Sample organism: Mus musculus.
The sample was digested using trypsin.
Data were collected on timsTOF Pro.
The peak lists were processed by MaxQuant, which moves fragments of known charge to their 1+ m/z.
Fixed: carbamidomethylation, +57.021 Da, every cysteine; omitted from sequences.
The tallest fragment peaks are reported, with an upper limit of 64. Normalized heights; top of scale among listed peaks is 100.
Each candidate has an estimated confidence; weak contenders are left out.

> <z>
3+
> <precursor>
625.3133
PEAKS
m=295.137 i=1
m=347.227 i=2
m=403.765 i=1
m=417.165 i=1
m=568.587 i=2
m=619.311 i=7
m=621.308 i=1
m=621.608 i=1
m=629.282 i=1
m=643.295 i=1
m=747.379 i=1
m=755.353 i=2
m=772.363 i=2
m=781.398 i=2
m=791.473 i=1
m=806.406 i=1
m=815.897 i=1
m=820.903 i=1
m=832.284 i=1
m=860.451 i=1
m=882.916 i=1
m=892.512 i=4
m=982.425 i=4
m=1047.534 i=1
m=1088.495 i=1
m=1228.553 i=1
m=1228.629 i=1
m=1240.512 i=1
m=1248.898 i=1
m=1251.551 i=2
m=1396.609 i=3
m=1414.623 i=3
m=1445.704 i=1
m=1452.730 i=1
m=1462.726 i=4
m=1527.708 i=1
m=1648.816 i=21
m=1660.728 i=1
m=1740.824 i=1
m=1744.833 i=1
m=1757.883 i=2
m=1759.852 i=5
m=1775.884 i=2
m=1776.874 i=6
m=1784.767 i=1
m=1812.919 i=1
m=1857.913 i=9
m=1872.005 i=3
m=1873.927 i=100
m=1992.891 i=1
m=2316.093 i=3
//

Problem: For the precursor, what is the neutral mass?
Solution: 1872.918 Da [(m/z − 1.00728) × 3].

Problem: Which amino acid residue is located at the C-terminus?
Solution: Residue: lysine (K).

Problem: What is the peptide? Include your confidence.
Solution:
#1 PQSVCCLHTMLSLLSK 0.99

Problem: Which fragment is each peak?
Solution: {"b_3-H2O": 295.137, "y_3": 347.227, "parent-H2O+++": 619.311, "b_13-H2O++": 755.353, "y_13++": 781.398, "y_7": 791.473, "y_14-H2O++": 815.897, "b_14++": 820.903, "y_8": 892.512, "b_8": 982.425, "b_12-H2O": 1396.609, "b_12": 1414.623, "y_12-NH3": 1445.704, "y_12": 1462.726, "b_13": 1527.708, "y_14": 1648.816, "y_15-NH3": 1759.852, "y_15": 1776.874, "parent": 1873.927}

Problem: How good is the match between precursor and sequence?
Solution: The calculated m/z equals 625.3159; accordingly, the error equals -4.2 ppm.

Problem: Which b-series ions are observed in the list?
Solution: b8, b12, b13 and b14.

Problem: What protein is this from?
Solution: Rab3 GTPase-activating protein non-catalytic subunit (Rab3gap2, Q8BMG7), residues 786 to 801.

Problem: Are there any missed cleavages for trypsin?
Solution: No, none.